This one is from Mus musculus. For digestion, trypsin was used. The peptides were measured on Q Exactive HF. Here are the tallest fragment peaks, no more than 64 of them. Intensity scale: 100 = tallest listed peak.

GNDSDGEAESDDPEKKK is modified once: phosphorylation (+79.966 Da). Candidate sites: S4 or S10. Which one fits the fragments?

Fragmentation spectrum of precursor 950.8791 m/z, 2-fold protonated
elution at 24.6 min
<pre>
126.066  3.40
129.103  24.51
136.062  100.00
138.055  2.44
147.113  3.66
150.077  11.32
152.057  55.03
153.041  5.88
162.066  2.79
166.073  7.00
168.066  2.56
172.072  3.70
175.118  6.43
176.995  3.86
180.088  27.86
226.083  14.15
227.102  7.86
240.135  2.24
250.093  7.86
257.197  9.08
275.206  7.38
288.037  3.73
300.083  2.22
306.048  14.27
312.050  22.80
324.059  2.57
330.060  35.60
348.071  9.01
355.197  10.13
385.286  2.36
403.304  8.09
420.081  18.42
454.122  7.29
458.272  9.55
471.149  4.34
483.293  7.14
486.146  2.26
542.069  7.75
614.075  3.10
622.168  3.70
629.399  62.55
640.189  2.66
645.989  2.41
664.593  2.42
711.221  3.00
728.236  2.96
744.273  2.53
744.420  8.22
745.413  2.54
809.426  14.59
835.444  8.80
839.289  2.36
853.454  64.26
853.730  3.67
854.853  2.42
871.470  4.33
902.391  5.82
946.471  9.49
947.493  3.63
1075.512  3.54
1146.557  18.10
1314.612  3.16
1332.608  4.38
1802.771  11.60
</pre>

Agreement with y8 at 946.471, y10 at 1146.557 and y12 at 1332.608 is found for S4 but not for S10. It sits on S4: GNDS[+79.9663]DGEAESDDPEKKK.

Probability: 0.99
Identified fragments: y1-H2O = 129.103, y1 = 147.113, b2 = 172.072, y2-H2O = 257.197, y2 = 275.206, y3 = 403.304, b5-H3PO4 = 471.149, y5 = 629.399, b8-H3PO4 = 728.236, y6 = 744.420, y8 = 946.471, y9 = 1075.512, y10 = 1146.557, y12-H2O = 1314.612, y12 = 1332.608